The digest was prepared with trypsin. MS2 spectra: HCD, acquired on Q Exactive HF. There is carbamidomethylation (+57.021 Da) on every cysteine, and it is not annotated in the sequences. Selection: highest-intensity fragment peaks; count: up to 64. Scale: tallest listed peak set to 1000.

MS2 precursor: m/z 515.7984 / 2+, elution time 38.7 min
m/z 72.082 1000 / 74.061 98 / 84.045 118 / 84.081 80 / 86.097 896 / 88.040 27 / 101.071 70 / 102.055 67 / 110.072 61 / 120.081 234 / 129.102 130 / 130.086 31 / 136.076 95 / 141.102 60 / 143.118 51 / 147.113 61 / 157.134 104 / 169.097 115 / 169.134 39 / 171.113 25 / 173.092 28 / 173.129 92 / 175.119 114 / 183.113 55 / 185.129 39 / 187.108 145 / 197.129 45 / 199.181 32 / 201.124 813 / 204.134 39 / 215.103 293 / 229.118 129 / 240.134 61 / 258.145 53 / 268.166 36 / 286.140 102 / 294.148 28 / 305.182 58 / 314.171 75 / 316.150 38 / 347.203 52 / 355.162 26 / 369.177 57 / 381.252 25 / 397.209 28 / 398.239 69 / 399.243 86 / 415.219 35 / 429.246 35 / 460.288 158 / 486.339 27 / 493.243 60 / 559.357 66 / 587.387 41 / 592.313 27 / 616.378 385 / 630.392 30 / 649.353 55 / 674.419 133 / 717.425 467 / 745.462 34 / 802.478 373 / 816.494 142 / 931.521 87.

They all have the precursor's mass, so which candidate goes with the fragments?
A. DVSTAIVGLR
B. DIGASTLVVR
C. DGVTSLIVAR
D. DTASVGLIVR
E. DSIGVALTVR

Which one? B, DIGASTLVVR. In terms of matched b and y ions, the counts are 3 for A, 8 for B, 1 for C, 1 for D and 3 for E.

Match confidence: high
Matched peaks:
72.082 imm(V)
74.061 imm(T)
86.097 imm(L/I)
88.040 a1
143.118 internal IG-CO
171.113 internal IG
175.119 y1
201.124 a2
229.118 b2
258.145 a3
286.140 b3
486.339 y4
587.387 y5
674.419 y6
745.462 y7
802.478 y8